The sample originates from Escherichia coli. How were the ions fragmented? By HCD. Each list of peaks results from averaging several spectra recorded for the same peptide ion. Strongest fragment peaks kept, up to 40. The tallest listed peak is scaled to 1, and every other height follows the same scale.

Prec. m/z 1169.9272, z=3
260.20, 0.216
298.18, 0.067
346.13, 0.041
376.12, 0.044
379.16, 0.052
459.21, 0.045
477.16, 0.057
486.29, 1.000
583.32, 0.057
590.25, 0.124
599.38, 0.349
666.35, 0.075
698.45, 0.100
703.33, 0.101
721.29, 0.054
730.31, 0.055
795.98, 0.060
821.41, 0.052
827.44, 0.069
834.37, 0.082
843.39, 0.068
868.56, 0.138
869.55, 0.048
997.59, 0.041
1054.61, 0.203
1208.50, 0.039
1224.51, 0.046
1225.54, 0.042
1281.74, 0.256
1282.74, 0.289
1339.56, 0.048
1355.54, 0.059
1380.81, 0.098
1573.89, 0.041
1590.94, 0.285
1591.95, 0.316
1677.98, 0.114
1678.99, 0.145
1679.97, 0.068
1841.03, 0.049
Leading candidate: ITDEMLM[Oxidation]SASEMLAQYSPLVLNGEGLVLPELK
Confidence: 55%
Alternatives: ITDEMLMSASEM[Oxidation]LAQYSPLVLNGEGLVLPELK [40%]
The site of the modification is ambiguous.
Ions assigned for the first candidate: 486.29 (y4+); 599.38 (y5+); 1591.95 (y15+ isotope); 1282.74 (y12+ isotope); 1590.94 (y15+); 1281.74 (y12+); 260.20 (y2+); 1054.61 (y10+); 1678.99 (y16+ isotope); 868.56 (y8+); 590.25 (b5+); 1677.98 (y16+); 703.33 (b6+); 698.45 (y6+); 1380.81 (y13+); 1679.97 (y16+ 2nd isotope); 298.18 (internal SPL); 795.98 (y15++); 1355.54 (b12+); 477.16 (internal TDEM); 379.16 (internal QYS); 1841.03 (y17+); 869.55 (y8+ isotope); 1224.51 (b11+); 459.21 (b4+); 376.12 (internal DEM); 346.13 (internal TDE); 997.59 (y9+)